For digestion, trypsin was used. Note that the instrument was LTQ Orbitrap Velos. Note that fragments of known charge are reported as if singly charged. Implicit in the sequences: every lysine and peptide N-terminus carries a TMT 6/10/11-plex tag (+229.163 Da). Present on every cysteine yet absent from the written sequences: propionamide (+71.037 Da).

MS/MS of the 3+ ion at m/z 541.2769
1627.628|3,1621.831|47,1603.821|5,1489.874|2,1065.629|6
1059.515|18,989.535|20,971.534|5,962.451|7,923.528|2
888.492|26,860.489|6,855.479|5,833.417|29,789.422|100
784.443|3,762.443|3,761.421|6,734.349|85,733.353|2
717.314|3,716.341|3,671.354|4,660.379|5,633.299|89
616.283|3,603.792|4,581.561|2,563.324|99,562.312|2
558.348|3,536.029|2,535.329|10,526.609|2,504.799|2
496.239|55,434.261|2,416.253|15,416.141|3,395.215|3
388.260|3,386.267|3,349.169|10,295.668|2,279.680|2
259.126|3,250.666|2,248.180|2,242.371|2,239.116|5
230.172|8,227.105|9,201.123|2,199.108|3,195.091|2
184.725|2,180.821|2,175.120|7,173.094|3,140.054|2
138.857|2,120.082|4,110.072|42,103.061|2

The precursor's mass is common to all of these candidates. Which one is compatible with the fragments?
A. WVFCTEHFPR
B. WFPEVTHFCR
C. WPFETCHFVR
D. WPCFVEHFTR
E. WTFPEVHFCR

Which one? B, WFPEVTHFCR. b and y ions matched: 3 for A, 14 for B, 7 for C, 3 for D and 8 for E.

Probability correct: 99%
Matched peaks: 175.120 -> y1, 349.169 -> y2, 496.239 -> y3, 633.299 -> y4, 734.349 -> y5, 833.417 -> y6, 1059.515 -> y8, 603.792 -> y9++, 416.253 -> b1, 563.324 -> b2, 660.379 -> b3, 789.422 -> b4, 888.492 -> b5, 989.535 -> b6, 716.341 -> y5-H2O, 717.314 -> y5-NH3, 971.534 -> b6-H2O, 388.260 -> a1, 535.329 -> a2, 1621.831 -> precursor, 199.108 -> int. PE-CO, 227.105 -> int. PE, 239.116 -> int. TH, 110.072 -> Imm-H, 120.082 -> Imm-F, 230.172 -> intact tag